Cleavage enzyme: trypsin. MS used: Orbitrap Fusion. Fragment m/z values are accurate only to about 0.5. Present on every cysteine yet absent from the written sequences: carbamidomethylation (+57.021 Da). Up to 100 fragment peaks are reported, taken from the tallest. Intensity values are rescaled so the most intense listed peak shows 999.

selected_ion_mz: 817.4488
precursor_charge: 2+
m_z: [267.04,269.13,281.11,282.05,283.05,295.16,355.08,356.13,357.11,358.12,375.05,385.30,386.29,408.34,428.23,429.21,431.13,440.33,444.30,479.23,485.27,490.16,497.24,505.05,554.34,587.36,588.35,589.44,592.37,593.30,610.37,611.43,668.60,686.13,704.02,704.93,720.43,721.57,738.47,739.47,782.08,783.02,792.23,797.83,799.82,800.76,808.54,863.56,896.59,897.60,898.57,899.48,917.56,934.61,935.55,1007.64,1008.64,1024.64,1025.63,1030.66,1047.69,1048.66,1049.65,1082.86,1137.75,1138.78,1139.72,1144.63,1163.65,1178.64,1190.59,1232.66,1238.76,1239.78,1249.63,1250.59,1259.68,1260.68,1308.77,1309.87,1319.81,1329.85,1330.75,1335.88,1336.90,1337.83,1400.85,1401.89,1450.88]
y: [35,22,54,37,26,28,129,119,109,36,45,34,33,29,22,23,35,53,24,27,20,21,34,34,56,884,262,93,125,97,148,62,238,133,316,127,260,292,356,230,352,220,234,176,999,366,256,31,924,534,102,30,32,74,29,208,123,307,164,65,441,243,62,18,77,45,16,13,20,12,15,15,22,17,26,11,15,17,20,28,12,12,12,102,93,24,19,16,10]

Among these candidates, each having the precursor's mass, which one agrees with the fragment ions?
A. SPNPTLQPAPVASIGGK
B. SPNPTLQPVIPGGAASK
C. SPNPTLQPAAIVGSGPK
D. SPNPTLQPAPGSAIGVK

B, SPNPTLQPVIPGGAASK. Matching the b and y ions to the spectrum gives 11 for A, 17 for B, 10 for C and 10 for D.

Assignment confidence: near certain
Fragment annotation: 896.59 -> y10+; 587.36 -> y7+; 897.60 -> y10+ M+1; 1047.69 -> b10+; 738.47 -> b7+; 1024.64 -> y11+; 588.35 -> y7+ M+1; 720.43 -> b7-H2O+; 808.54 -> p-H2O++; 1048.66 -> b10+ M+1; 668.60 -> y14++; 1007.64 -> y11-NH3+; 1025.63 -> y11+ M+1; 610.37 -> b6+; 592.37 -> b6-H2O+; 1008.64 -> y11-NH3+ M+1; 1335.88 -> y14+; 1336.90 -> y14+ M+1; 1137.75 -> y12+; 934.61 -> b9+; 1030.66 -> b10-NH3+; 611.43 -> b6+ M+1; 281.11 -> b3-H2O+; 1138.78 -> y12+ M+1; 497.24 -> b5+; 917.56 -> b9-NH3+; 935.55 -> b9+ M+1; 479.23 -> b5-H2O+; 1238.76 -> y13+; 1400.85 -> b15+; 1239.78 -> y13+ M+1; 1401.89 -> b15+ M+1; 1330.75 -> b14+ M+1; 1329.85 -> b14+